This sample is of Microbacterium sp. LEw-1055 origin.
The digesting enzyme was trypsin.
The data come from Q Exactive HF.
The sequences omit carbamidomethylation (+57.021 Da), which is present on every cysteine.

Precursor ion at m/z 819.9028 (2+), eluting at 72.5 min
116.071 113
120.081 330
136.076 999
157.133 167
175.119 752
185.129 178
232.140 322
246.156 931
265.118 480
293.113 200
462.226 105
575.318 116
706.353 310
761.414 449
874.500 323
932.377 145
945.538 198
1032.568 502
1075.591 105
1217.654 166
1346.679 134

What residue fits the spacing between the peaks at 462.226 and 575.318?
Difference 113.092, in line with leucine or isoleucine (L/I) (residue mass 113.084).

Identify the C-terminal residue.
Arginine, i.e. R.

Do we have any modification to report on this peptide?
Modifications to report: none.

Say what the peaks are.
175.119 [y1 +R], 232.140 [y2 +G], 462.226 [y4 +TE], 575.318 [y5 +L], 761.414 [y7 +SV], 874.500 [y8 +I], 945.538 [y9 +A], 1032.568 [y10 +S], 1217.654 [y13 +GGA], 1346.679 [y14 +E], 293.113 [b2 +YE], 265.118 [a2], 157.133 [internal-AI-28], 185.129 [internal-AI], 136.076 [imm Y]

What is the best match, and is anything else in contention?
YEEGGASAISVLTEGR (confident, 99%)

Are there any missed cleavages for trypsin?
The peptide contains none.